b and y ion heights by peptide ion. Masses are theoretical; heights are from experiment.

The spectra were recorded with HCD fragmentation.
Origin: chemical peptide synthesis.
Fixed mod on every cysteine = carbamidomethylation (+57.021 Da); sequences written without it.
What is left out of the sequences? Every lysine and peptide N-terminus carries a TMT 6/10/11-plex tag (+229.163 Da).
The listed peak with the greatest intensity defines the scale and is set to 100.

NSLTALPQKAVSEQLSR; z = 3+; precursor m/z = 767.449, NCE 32
(175.1190, 26%) [y1] (262.1510, 5%) [y2] (344.2131, 18%) [b1] (375.2350, 3%) [y3] (431.2452, 16%) [b2] (503.2936, 20%) [y4]
(544.3292, 16%) [b3] (623.8694, 8%) [y9++] (632.3362, 3%) [y5] (645.3769, 18%) [b4] (687.8987, 1%) [y10++] (706.4373, 24%) [b9++]
(716.4140, 51%) [b5] (719.3682, 15%) [y6] (736.4252, 100%) [y11++] (741.9559, 25%) [b10++] (791.4901, 24%) [b11++] (792.9672, 15%) [y12++]
(818.4366, 11%) [y7] (828.4857, 13%) [y13++] (829.4981, 50%) [b6] (835.0061, 8%) [b12++] (879.0096, 20%) [y14++] (889.4738, 14%) [y8]
(899.5273, 20%) [b13++] (935.5516, 11%) [y15++] (963.5566, 16%) [b14++] (979.0676, 16%) [y16++] (1020.0987, 8%) [b15++] (1054.6094, 4%) [b8]
(1063.6147, 17%) [b16++] (1246.7317, 3%) [y9] (1374.7903, 2%) [y10] (1471.8430, 16%) [y11] (1584.9271, 1%) [y12] (1655.9642, 1%) [y13]

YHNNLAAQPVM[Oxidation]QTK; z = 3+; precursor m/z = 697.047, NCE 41
(265.6499, 5%) [b2++] (322.6713, 26%) [b3++] (376.2757, 19%) [y1] (376.7123, 2%) [y4++] (379.6928, 100%) [b4++] (393.2336, 10%) [b1]
(436.2348, 30%) [b5++] (471.7534, 16%) [b6++] (474.7729, 2%) [y6++] (477.3234, 24%) [y2] (507.2719, 4%) [b7++] (530.2924, 20%) [b2]
(571.3012, 1%) [b8++] (605.3820, 16%) [y3] (644.3354, 10%) [b3] (752.4174, 6%) [y4] (758.3783, 17%) [b4] (851.4858, 1%) [y5]
(871.4623, 12%) [b5] (942.4995, 13%) [b6] (948.5386, 4%) [y6] (1013.5366, 7%) [b7] (1141.5952, 3%) [b8]

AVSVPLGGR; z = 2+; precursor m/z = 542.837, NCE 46
(175.1190, 42%) [y1] (232.1404, 6%) [y2] (289.1619, 11%) [y3] (301.2073, 49%) [b1] (343.2032, 5%) [y7++] (400.2757, 38%) [b2]
(402.2459, 5%) [y4] (487.3078, 100%) [b3] (499.2987, 40%) [y5] (586.3762, 50%) [b4] (598.3671, 8%) [y6] (683.4290, 1%) [b5]
(685.3992, 14%) [y7] (784.4676, 10%) [y8] (796.5130, 2%) [b6]

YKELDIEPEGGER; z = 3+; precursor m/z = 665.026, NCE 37
(175.1190, 25%) [y1] (322.6536, 3%) [y6++] (361.1830, 2%) [y3] (375.7494, 4%) [b2++] (393.2336, 6%) [b1] (418.2045, 27%) [y4]
(440.2707, 22%) [b3++] (496.8127, 7%) [b4++] (547.2471, 3%) [y5] (554.3262, 100%) [b5++] (610.8682, 14%) [b6++] (644.2998, 43%) [y6]
(675.3895, 33%) [b7++] (723.9159, 3%) [b8++] (773.3424, 6%) [y7] (788.4371, 4%) [b9++] (800.9226, 4%) [y12++] (816.9479, 1%) [b10++]
(845.4586, 2%) [b11++] (879.5340, 2%) [b3] (886.4265, 21%) [y8] (909.9799, 5%) [b12++] (1001.4534, 6%) [y9] (1107.6450, 4%) [b5]
(1114.5375, 4%) [y10] (1220.7291, 1%) [b6] (1243.5801, 2%) [y11] (1349.7717, 2%) [b7]

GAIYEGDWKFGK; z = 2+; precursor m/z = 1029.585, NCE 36
(287.1917, 21%) [b1] (358.2288, 73%) [b2] (376.2757, 22%) [y1] (433.2972, 36%) [y2] (471.3128, 74%) [b3] (580.3656, 45%) [y3]
(619.8685, 3%) [y6++] (634.3762, 33%) [b4] (648.3793, 15%) [y7++] (712.9006, 7%) [y8++] (739.9058, 19%) [b9++] (763.4188, 40%) [b5]
(794.4322, 13%) [y9++] (813.4401, 9%) [b10++] (820.4402, 8%) [b6] (841.9507, 7%) [b11++] (850.9742, 18%) [y10++] (886.4928, 4%) [y11++]
(935.4672, 100%) [b7] (937.6235, 26%) [y4] (1121.5465, 12%) [b8] (1123.7029, 91%) [y5] (1238.7297, 9%) [y6] (1295.7512, 43%) [y7]
(1424.7938, 14%) [y8] (1478.8044, 16%) [b9] (1587.8572, 22%) [y9] (1625.8728, 5%) [b10] (1700.9412, 6%) [y10]

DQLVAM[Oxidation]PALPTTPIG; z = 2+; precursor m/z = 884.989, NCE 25
(189.1234, 2%) [y2] (286.1761, 65%) [y3] (387.2238, 12%) [y4] (585.3243, 74%) [y6] (586.3398, 15%) [b3] (685.4082, 12%) [b4]
(698.4083, 8%) [y7] (756.4453, 12%) [b5] (866.4982, 11%) [y9] (903.4807, 54%) [b6] (1071.5706, 19%) [b8] (1183.6392, 3%) [y12]
(1184.6547, 100%) [b9] (1382.7551, 4%) [b11] (1483.8027, 12%) [b12]